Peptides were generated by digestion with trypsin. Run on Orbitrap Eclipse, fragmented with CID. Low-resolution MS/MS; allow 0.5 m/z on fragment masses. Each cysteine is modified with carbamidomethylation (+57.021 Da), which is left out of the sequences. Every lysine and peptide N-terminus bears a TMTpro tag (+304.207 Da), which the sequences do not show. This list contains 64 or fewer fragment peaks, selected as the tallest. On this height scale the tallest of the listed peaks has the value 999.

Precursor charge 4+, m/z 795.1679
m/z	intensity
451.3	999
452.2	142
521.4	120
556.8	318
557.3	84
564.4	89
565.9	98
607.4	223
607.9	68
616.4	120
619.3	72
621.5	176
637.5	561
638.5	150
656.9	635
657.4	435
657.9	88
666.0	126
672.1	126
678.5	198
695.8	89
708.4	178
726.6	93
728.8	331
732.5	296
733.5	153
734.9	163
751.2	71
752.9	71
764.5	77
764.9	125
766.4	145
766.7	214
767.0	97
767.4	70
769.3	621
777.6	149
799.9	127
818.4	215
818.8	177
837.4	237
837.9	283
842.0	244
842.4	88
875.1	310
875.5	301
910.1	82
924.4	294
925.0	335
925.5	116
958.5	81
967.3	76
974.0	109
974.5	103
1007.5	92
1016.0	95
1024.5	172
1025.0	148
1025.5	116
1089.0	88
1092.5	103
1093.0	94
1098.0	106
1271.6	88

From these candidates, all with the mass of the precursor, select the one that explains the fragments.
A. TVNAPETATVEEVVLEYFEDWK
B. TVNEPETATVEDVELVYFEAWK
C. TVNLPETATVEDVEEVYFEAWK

Answer: C

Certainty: 99%
Peak identities:
- y1, 451.3
- y1 isotope, 452.2
- b3, 619.3
- y2, 637.5
- y2 isotope, 638.5
- y3, 708.4
- b4, 732.5
- b4 isotope, 733.5
- y9++, 752.9
- y4, 837.4
- y12++, 924.4
- b6, 958.5
- y13++, 974.0
- y14++, 1024.5
- b17++, 1098.0